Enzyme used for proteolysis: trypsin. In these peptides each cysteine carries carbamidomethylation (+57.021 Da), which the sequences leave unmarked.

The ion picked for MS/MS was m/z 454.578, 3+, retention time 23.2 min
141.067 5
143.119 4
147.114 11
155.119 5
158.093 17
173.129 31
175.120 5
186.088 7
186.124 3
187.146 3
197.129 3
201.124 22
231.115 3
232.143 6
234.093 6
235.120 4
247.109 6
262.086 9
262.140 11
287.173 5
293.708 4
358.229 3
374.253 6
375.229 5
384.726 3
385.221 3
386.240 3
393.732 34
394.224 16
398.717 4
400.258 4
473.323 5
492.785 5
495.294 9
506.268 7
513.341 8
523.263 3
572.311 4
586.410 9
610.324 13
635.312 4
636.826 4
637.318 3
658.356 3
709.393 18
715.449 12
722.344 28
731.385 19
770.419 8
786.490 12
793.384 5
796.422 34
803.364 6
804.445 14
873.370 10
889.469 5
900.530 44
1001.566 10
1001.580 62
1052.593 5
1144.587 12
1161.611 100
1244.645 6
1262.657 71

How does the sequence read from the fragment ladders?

Precursor m/z 454.578 at 3+ works out to 1360.712 Da neutral mass.

With water plus a proton (19.018) as the starting point, the y ladder from the C-terminus reads:
y1 175.120: +156.102 = R
y2 232.143: +57.023 = G
y3 374.253: +142.110 = K(+14.02)
y4 473.323: +99.070 = V
y5 586.410: +113.087 = L/I
y6 715.449: +129.039 = E
y7 786.490: +71.041 = A
y8 900.530: +114.040 = N
y9 1001.580: +101.050 = T
y10 1161.611: +160.031 = C(+57.02)
y11 1262.657: +101.046 = T
Interval from the last y ion to the full peptide (MH+): 99.06 = V

VTCTNAELVK[Methyl]GR matches; calculated mass 1360.713 Da. Caveat: nothing in these steps tells L from I.

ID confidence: strong
Ion assignments: 175.12 y1+; 232.14 y2+; 374.25 y3+; 473.32 y4+; 586.41 y5+; 293.71 y5++; 715.45 y6+; 358.23 y6++; 786.49 y7+; 900.53 y8+; 1001.58 y9+; 1161.61 y10+; 1262.66 y11+; 201.12 b2+; 158.09 y1-NH3+; 492.79 y9-NH3++; 1144.59 y10-NH3+; 572.31 y10-H2O++; 1244.65 y11-H2O+; 173.13 a2+; 186.09 internal NA; 234.09 internal TC-CO; 262.09 internal TC